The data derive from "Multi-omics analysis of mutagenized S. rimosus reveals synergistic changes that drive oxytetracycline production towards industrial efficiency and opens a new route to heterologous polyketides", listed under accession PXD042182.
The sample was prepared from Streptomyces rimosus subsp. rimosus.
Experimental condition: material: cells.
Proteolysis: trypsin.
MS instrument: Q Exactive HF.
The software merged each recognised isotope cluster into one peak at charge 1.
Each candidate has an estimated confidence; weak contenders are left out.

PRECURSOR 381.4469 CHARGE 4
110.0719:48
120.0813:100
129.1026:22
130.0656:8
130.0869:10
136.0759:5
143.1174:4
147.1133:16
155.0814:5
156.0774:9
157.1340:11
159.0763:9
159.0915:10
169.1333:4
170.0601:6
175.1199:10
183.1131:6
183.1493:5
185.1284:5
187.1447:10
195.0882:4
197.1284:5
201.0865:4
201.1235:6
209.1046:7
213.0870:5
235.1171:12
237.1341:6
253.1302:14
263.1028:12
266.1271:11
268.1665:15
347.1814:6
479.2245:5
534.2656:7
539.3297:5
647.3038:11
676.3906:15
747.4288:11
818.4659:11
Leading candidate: FDAEELAAHVHGVK - probable
Modifications: none
Formula: C68H103N19O21
Error: +0.6 ppm
Bond coverage: 6 of 13
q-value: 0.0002
Protein: Release factor glutamine methyltransferase (prmC2, A0ABY3YY74)
Location: 44-57
Protein's organism: Streptomyces rimosus
Ions assigned:
- H immonium, 110.0719
- F immonium, 120.0813
- y1-H2O, 129.1026
- y1-NH3, 130.0869
- y1, 147.1133
- int LA-CO, 157.1340
- int LA, 185.1284
- int HG, 195.0882
- int AE, 201.0865
- int AH, 209.1046
- int HV, 237.1341
- b2, 263.1028
- y5, 539.3297
- y6, 676.3906
- y7, 747.4288
- y8, 818.4659